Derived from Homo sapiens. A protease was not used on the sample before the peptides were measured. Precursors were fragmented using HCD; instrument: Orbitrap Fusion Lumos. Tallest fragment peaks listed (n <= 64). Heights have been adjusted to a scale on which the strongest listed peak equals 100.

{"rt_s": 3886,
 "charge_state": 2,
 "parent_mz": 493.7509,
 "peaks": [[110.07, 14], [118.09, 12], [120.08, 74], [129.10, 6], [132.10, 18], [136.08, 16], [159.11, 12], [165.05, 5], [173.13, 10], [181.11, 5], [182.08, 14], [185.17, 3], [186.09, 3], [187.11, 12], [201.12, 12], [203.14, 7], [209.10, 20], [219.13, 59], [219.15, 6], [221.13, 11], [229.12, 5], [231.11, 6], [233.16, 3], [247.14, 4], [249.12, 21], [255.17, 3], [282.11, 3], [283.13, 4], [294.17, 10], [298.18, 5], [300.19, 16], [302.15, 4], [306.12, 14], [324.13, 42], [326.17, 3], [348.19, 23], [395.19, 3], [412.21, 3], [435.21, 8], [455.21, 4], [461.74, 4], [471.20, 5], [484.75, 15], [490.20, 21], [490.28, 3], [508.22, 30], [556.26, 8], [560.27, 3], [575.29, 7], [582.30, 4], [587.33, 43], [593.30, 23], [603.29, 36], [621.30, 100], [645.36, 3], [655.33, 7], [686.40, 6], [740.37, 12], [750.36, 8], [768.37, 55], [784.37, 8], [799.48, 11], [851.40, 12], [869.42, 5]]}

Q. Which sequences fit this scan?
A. HADPSIFTV [near certain, 99%]

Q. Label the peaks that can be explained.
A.
- 118.09: y(1)+
- 219.13: y(2)+
- 209.10: b(2)+
- 324.13: b(3)+
- 508.22: b(5)+
- 621.30: b(6)+
- 768.37: b(7)+
- 869.42: b(8)+
- 435.21: b(8)++
- 201.12: y(2)-H2O+
- 348.19: y(3)-H2O+
- 645.36: y(6)-H2O+
- 306.12: b(3)-H2O+
- 490.20: b(5)-H2O+
- 603.29: b(6)-H2O+
- 302.15: b(6)-H2O++
- 750.36: b(7)-H2O+
- 851.40: b(8)-H2O+
- 181.11: a(2)+
- 593.30: a(6)+
- 740.37: a(7)+
- 484.75: precursor-H2O++
- 221.13: FT-CO internal
- 231.11: FT-H2O internal
- 249.12: FT internal
- 298.18: PSI internal
- 110.07: imm(H)
- 120.08: imm(F)

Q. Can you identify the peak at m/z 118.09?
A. m/z 118.09 = y(1)+; the last residue (V), charge 1+.